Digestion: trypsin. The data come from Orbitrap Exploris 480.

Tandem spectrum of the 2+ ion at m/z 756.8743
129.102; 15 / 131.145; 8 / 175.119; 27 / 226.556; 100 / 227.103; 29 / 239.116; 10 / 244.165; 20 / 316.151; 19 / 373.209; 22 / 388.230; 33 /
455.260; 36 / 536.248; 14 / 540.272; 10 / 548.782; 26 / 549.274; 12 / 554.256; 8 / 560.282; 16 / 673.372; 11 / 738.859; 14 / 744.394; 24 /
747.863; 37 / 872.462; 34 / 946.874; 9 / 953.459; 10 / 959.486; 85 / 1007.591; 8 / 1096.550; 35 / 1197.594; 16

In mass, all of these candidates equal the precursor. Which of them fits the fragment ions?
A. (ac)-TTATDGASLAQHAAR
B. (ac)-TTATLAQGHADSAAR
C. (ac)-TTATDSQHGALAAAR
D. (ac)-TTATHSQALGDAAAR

D

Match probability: 0.99
What each peak is: 175.119 = y1 | 227.103 = b2-18 | 239.116 = internal TH | 316.151 = b3 | 388.230 = y4 | 536.248 = b5-18 | 540.272 = y11-17(2+) | 548.782 = y11(2+) | 554.256 = b5 | 560.282 = y6 | 673.372 = y7 | 744.394 = y8 | 747.863 = prec-18(2+) | 872.462 = y9 | 953.459 = b9 | 959.486 = y10 | 1096.550 = y11 | 1197.594 = y12